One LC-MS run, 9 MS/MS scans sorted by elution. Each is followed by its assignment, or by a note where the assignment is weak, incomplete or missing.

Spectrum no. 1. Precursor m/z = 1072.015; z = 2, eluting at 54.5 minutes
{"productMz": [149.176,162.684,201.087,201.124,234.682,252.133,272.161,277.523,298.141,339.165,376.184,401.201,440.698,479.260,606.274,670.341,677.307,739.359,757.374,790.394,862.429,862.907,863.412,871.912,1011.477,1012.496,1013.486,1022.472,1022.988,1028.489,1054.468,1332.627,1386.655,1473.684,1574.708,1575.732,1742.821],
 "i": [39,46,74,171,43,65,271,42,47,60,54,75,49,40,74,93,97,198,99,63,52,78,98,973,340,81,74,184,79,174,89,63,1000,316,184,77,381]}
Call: SLAEPATSPGGNAEALATEGGDK - 99%
Calculated monoisotopic mass: 2142.0077 Da
Annotated peaks: 376.184 = y4 | 606.274 = y6 | 677.307 = y7 | 790.394 = y8 | 1386.655 = y15 | 1473.684 = y16 | 1574.708 = y17 | 1742.821 = y19 | 871.912 = y19^2 | 1028.489 = y22^2 | 201.124 = b2 | 272.161 = b3 | 401.201 = b4 | 670.341 = b7 | 757.374 = b8 | 862.907 = y19-18^2 | 863.412 = y19-17^2 | 739.359 = b8-18 | 201.087 = internal-AE | 298.141 = internal-AEP

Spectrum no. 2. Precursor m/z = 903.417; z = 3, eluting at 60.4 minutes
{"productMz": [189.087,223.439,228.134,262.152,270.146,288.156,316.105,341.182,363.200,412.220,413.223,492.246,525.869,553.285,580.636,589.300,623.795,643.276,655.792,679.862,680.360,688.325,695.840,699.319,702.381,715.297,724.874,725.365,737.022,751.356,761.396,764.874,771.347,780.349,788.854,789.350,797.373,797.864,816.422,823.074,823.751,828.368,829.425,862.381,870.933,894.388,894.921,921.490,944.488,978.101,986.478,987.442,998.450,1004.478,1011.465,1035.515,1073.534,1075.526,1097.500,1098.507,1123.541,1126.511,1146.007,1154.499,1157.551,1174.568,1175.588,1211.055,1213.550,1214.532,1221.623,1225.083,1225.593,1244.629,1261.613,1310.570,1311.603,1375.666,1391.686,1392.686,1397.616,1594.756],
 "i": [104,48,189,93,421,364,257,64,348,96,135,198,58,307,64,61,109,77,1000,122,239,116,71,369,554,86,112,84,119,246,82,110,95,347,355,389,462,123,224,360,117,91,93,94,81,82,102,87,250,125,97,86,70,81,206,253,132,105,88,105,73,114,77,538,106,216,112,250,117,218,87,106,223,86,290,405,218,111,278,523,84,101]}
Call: TSVLGGGEDGIEPVSPPEGM(ox)TEPGHSR - 90%
Calculated monoisotopic mass: 2707.2395 Da
Annotated peaks: 262.152 = y2 | 553.285 = y5 | 987.442 = y9 | 1213.550 = y11 | 1310.570 = y12 | 655.792 = y12^2 | 1397.616 = y13 | 699.319 = y13^2 | 797.373 = y15^2 | 1097.500 = y21^2 | 1154.499 = y23^2 | 1211.055 = y24^2 | 189.087 = b2 | 288.156 = b3 | 986.478 = b11 | 623.795 = y12-64^2 | 788.854 = y15-17^2 | 1146.007 = y23-17^2 | 270.146 = b3-18 | 228.134 = internal-LGG | 789.350 = y15-17^2 iso1

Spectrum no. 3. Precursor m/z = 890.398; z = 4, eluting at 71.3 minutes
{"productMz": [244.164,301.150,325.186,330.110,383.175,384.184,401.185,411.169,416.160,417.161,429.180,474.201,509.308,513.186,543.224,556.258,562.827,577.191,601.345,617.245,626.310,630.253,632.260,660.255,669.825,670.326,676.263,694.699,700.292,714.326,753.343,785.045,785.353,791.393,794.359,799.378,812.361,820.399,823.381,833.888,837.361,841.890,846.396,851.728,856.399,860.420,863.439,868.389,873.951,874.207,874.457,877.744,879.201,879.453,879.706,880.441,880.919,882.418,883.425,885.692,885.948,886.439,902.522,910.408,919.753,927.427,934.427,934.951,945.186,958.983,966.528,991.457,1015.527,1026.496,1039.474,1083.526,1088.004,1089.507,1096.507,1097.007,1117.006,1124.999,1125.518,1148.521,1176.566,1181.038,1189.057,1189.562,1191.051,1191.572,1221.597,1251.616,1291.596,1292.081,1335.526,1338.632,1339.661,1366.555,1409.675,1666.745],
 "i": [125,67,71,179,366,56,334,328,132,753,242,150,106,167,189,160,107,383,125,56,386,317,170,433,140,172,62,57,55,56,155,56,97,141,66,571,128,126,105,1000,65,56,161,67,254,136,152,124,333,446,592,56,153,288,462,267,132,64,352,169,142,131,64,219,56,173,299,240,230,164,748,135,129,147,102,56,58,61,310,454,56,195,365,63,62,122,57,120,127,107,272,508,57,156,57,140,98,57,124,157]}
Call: QMSVNSSIM(ox)GMQGPNLSNPC(cam)ASPQVQPMHSEAK - 60%; else QMSVNSSIMGM(ox)QGPNLSNPC(cam)ASPQVQPMHSEAK - 30%
Annotated peaks (first sequence): 799.378 = y7 | 927.427 = y8 | 1026.496 = y9 | 1251.616 = y11 | 626.310 = y11^2 | 1338.632 = y12 | 669.825 = y12^2 | 1409.675 = y13 | 785.353 = y14^2 | 1666.745 = y15 | 833.888 = y15^2 | 556.258 = y15^3 | 934.427 = y17^2 | 1096.507 = y20^2 | 1189.057 = y22^2 | 910.408 = y8-17 | 1039.474 = y19-17^2 | 1088.004 = y20-17^2 | 330.110 = b3-17 | 429.180 = b4-17 | 543.224 = b5-17 | 630.253 = b6-17 | 301.150 = internal-SVN | 325.186 = internal-PNL | 384.184 = internal-ASPQ | 416.160 = internal-PC(cam)AS | 670.326 = y12^2 iso1 | 1097.007 = y20^2 iso1 | 1189.562 = y22^2 iso1

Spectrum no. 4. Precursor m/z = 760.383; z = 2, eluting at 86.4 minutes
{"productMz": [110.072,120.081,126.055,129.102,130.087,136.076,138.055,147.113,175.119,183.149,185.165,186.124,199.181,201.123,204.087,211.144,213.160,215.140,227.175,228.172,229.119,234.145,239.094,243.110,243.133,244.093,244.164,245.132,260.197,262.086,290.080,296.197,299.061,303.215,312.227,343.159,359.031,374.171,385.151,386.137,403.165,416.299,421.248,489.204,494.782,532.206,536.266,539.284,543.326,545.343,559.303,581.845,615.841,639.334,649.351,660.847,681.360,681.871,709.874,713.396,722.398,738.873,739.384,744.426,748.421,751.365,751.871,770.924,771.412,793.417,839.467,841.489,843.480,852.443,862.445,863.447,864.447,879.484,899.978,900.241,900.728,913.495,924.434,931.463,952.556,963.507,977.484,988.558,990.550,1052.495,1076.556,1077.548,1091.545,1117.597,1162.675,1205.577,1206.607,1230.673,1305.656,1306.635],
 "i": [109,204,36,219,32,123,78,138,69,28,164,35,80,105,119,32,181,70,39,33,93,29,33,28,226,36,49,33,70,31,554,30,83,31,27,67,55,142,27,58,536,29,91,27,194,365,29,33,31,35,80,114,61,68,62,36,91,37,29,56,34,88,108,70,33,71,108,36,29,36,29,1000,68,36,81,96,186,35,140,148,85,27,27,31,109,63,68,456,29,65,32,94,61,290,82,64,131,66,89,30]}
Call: (carb)-DMLEFPAQELRK - 99%
Calculated monoisotopic mass: 1518.7501 Da
Annotated peaks: 147.113 = y1 | 303.215 = y2 | 416.299 = y3 | 545.343 = y4 | 841.489 = y7 | 421.248 = y7^2 | 988.558 = y8 | 494.782 = y8^2 | 1117.597 = y9 | 559.303 = y9^2 | 1230.673 = y10 | 615.841 = y10^2 | 681.360 = y11^2 | 290.080 = b2 | 403.165 = b3 | 532.206 = b4 | 129.102 = y1-18 | 130.087 = y1-17 | 385.151 = b3-18 | 262.086 = a2 | 751.871 = precursor-17^2 | 215.140 = internal-LE-28 | 243.133 = internal-LE | 245.132 = internal-ML | 374.171 = internal-MLE | 539.284 = internal-PAQEL | 120.081 = immonium F

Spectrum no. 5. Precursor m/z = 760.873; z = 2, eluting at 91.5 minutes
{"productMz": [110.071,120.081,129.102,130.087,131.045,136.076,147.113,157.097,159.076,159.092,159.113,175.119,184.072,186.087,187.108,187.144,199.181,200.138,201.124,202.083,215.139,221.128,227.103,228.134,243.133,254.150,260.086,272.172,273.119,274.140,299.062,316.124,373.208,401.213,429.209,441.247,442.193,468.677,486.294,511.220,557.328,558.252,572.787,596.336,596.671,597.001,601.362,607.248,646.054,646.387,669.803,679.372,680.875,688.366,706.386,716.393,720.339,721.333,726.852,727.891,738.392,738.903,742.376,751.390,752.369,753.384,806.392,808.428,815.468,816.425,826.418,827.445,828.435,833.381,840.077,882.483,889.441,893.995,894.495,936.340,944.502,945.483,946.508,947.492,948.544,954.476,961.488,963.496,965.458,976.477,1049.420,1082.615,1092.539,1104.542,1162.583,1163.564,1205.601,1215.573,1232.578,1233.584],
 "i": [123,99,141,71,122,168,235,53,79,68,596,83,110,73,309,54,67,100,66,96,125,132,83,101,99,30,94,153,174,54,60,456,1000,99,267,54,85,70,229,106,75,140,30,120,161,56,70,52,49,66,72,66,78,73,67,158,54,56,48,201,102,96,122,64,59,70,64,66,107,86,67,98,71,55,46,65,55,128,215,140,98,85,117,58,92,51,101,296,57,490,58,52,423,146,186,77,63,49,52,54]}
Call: (carb)-SANIEFQMALPEK - 99%
Calculated monoisotopic mass: 1519.7341 Da
Annotated peaks: 147.113 = y1 | 373.208 = y3 | 486.294 = y4 | 557.328 = y5 | 688.366 = y6 | 816.425 = y7 | 963.496 = y8 | 1092.539 = y9 | 131.045 = b1 | 202.083 = b2 | 316.124 = b3 | 429.209 = b4 | 558.252 = b5 | 833.381 = b7 | 129.102 = y1-18 | 130.087 = y1-17 | 945.483 = y8-18 | 184.072 = b2-18 | 401.213 = a4 | 752.369 = precursor-17^2 | 120.081 = immonium F

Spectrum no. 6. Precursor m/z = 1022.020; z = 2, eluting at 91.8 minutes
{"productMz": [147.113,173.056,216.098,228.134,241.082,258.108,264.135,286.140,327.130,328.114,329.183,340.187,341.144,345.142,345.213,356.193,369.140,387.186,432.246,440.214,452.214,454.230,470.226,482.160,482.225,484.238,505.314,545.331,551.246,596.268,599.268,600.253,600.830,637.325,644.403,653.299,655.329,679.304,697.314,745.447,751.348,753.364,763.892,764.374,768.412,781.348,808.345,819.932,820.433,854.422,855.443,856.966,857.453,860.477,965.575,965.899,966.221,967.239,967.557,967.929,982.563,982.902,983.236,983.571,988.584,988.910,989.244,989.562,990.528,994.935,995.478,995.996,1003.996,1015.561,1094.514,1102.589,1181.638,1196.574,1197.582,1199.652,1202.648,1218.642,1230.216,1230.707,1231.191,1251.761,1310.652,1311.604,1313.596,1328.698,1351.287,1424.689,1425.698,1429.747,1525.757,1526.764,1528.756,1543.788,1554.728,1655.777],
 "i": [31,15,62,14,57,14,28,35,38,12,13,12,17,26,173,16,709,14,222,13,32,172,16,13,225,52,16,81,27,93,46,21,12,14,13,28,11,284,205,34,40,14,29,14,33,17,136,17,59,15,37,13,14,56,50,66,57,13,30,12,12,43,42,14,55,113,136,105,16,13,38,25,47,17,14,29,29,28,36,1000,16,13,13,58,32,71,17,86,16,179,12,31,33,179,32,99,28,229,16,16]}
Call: QEQINTEPLEDTVLSPTK isolated at M+1 - 90%
Calculated monoisotopic mass: 2041.0215 Da
Annotated peaks: 147.113 = y1 | 345.213 = y3 | 432.246 = y4 | 545.331 = y5 | 644.403 = y6 | 745.447 = y7 | 860.477 = y8 | 1102.589 = y10 | 1199.652 = y11 | 1328.698 = y12 | 1429.747 = y13 | 1543.788 = y14 | 258.108 = b2 | 1181.638 = y11-18 | 1526.764 = y14-17 | 763.892 = y14-17^2 | 819.932 = y15-18^2 | 820.433 = y15-17^2 | 241.082 = b2-17 | 369.140 = b3-17 | 482.225 = b4-17 | 596.268 = b5-17 | 697.314 = b6-17 | 216.098 = internal-NT | 228.134 = internal-IN | 286.140 = internal-SPT | 327.130 = internal-NTE-18 | 329.183 = internal-INT | 340.187 = internal-EPL | 345.142 = internal-NTE | 356.193 = internal-QIN | 655.329 = internal-PLEDTV

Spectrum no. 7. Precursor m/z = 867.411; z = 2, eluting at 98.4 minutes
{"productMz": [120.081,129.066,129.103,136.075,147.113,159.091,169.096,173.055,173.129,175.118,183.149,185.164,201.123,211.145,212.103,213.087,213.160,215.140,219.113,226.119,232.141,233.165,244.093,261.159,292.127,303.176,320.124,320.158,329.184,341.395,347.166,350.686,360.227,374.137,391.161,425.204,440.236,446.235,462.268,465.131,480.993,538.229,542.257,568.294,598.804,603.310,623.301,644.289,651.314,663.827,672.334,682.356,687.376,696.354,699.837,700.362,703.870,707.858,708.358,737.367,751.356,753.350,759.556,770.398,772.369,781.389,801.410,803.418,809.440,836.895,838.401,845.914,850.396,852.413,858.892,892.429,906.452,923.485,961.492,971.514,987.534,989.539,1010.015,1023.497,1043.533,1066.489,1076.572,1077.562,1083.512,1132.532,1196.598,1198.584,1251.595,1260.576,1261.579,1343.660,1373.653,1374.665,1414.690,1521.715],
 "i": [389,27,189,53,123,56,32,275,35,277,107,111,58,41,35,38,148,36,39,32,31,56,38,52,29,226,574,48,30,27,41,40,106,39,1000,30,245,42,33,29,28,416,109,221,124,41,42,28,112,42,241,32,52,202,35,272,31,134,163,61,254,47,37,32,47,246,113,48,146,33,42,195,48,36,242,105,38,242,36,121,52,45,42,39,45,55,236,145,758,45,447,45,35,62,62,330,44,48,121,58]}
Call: (carb)-EFAFLC(cam)NLQQHQR - 99%
Calculated monoisotopic mass: 1732.8104 Da
Annotated peaks: 175.118 = y1 | 303.176 = y2 | 440.236 = y3 | 568.294 = y4 | 696.354 = y5 | 809.440 = y6 | 923.485 = y7 | 1083.512 = y8 | 542.257 = y8^2 | 1196.598 = y9 | 598.804 = y9^2 | 1343.660 = y10 | 672.334 = y10^2 | 1414.690 = y11 | 707.858 = y11^2 | 781.389 = y12^2 | 173.055 = b1 | 320.124 = b2 | 391.161 = b3 | 538.229 = b4 | 651.314 = b5 | 906.452 = y7-17 | 1066.489 = y8-17 | 663.827 = y10-17^2 | 292.127 = a2 | 858.892 = precursor-17^2 | 219.113 = internal-FA | 233.165 = internal-FL-28 | 261.159 = internal-FL | 120.081 = immonium F | 708.358 = y11^2 iso1

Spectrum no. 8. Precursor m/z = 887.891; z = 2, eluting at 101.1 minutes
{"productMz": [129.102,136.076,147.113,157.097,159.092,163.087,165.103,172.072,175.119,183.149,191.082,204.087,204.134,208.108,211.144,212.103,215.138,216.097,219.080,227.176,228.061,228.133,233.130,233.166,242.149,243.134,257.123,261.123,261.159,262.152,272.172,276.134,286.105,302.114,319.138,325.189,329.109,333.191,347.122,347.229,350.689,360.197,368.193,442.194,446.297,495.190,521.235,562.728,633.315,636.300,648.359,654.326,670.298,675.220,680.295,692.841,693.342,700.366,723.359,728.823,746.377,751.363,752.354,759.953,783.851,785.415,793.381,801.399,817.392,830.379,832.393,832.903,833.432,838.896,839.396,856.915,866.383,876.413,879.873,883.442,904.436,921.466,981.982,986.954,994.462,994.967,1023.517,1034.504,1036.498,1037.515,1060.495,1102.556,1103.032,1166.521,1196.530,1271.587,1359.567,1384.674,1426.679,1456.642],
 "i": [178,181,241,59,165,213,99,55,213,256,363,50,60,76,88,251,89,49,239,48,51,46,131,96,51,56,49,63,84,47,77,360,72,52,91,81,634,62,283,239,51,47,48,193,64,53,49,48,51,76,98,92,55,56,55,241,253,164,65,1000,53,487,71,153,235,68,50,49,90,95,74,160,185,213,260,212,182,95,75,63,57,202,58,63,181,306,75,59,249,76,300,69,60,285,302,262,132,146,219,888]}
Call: (carb)-FQPYC(cam)DSWSDVSLK - 99%
Calculated monoisotopic mass: 1773.7668 Da
Annotated peaks: 147.113 = y1 | 347.229 = y3 | 446.297 = y4 | 648.359 = y6 | 921.466 = y8 | 1036.498 = y9 | 1196.530 = y10 | 1359.567 = y11 | 680.295 = y11^2 | 1456.642 = y12 | 728.823 = y12^2 | 191.082 = b1 | 319.138 = b2 | 129.102 = y1-18 | 904.436 = y8-17 | 783.851 = y13-18^2 | 302.114 = b2-17 | 163.087 = a1 | 136.076 = immonium Y | 159.092 = immonium W

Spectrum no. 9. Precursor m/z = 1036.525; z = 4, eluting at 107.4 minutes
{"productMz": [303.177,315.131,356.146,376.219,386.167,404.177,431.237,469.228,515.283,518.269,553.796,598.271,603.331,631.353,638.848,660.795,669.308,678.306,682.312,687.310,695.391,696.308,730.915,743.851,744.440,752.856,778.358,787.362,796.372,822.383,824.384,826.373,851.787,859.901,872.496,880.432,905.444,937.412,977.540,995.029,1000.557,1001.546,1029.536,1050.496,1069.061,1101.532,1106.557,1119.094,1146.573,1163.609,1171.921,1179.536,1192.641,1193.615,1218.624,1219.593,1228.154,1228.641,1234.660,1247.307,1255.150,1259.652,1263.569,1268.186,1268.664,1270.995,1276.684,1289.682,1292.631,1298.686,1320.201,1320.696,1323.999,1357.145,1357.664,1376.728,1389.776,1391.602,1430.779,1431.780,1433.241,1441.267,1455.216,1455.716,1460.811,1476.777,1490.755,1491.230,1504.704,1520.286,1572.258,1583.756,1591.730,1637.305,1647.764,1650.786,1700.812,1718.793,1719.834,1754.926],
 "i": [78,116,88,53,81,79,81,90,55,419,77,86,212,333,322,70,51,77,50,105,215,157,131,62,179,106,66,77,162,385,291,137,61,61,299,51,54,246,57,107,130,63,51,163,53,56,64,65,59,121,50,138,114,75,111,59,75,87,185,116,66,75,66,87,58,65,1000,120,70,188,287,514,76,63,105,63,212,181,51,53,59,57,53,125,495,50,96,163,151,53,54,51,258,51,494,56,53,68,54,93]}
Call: SSSAASGSYGHLSAGALSPAFTFPHPINPVAYQQILSQQR - 99%
Calculated monoisotopic mass: 4142.0610 Da
Annotated peaks: 303.177 = y2 | 431.237 = y3 | 518.269 = y4 | 631.353 = y5 | 744.440 = y6 | 872.496 = y7 | 1000.557 = y8 | 1163.609 = y9 | 1234.660 = y10 | 1430.779 = y12 | 1754.926 = y15 | 995.029 = y17^2 | 1119.094 = y19^2 | 1192.641 = y20^2 | 1228.154 = y21^2 | 1276.684 = y22^2 | 1320.201 = y23^2 | 1376.728 = y24^2 | 1247.307 = y35^3 | 1270.995 = y36^3 | 404.177 = b5 | 1263.569 = b14 | 660.795 = b15^2 | 1391.602 = b16 | 696.308 = b16^2 | 1504.704 = b17 | 752.856 = b17^2 | 1591.730 = b18 | 796.372 = b18^2 | 880.432 = b20^2 | 1357.145 = b28^2 | 1455.216 = b30^2 | 1490.755 = b31^2 | 1572.258 = b32^2 | 1146.573 = y9-17 | 1431.780 = y26-18^2 | 315.131 = b4-18 | 386.167 = b5-18 | 687.310 = b16-18^2 | 743.851 = b17-18^2 | 787.362 = b18-18^2 | 1320.696 = y23^2 iso1 | 1455.716 = b30^2 iso1

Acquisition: The sample derives from Homo sapiens. Experimental condition: strain: U2OS; treatment: untreated; time: 0 h; extract: His10-SUMO-2 conjugate purification (denaturing). The enzyme used for digestion was trypsin. Fragmentation by HCD.